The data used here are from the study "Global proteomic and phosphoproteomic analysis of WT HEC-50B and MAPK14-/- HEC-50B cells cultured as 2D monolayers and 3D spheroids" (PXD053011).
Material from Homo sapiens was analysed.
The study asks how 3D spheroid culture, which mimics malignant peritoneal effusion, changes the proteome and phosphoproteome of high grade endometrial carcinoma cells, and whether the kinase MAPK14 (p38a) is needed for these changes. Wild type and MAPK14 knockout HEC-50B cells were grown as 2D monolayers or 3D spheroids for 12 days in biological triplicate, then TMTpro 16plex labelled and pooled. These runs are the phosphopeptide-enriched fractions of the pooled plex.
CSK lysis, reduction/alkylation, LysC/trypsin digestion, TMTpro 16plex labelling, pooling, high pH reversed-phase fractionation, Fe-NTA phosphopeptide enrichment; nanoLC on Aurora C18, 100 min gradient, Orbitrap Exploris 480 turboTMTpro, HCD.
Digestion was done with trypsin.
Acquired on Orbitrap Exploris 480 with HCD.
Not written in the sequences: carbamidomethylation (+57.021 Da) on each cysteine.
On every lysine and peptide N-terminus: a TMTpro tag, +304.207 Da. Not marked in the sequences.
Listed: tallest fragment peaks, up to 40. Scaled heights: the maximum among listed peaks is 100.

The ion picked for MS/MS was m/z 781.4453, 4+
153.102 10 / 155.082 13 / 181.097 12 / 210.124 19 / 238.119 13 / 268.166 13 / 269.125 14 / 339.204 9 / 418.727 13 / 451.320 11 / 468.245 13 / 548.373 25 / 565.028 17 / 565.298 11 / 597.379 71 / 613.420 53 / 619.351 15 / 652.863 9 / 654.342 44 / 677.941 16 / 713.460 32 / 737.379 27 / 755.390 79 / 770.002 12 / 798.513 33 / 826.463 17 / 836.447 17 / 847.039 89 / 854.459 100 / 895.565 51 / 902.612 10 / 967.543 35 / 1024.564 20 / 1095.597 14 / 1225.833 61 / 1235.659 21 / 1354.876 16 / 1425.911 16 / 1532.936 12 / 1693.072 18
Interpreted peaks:
y1: 451.320
y2: 548.373
y5: 902.612
y8: 1225.833
y8^2: 613.420
y9: 1354.876
y9^2: 677.941
y10: 1425.911
y10^2: 713.460
y11^2: 770.002
y12^2: 798.513
y13: 1693.072
y13^2: 847.039
y13^3: 565.028
y14^2: 895.565
y14^3: 597.379
b3: 654.342
b4: 755.390
b5: 854.459
b6: 967.543
b7: 1024.564
b8: 1095.597
b4-18: 737.379
b5-18: 836.447
b10-98: 1235.659
a5: 826.463
int(PG): 155.082
int(PGL): 268.166
int(PGLA): 339.204
int(PGLAE): 468.245
int(PPGLAE): 565.298
ID: SFDTVIGAGT[Phospho]PPGLAEPLLVVRPK
Confidence in the match: 99%
Not ruled out: none
PTMs: phosphorylation on T10
Theoretical neutral mass: 3121.7438 Da
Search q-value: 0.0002
Source protein: Pecanex-like protein 3 (PCNX3, Q9H6A9)
Location: 361-384
Organism: Homo sapiens
Residues whose order the peaks leave open: S1-D3, G9-T10, P17-L19, V20-R22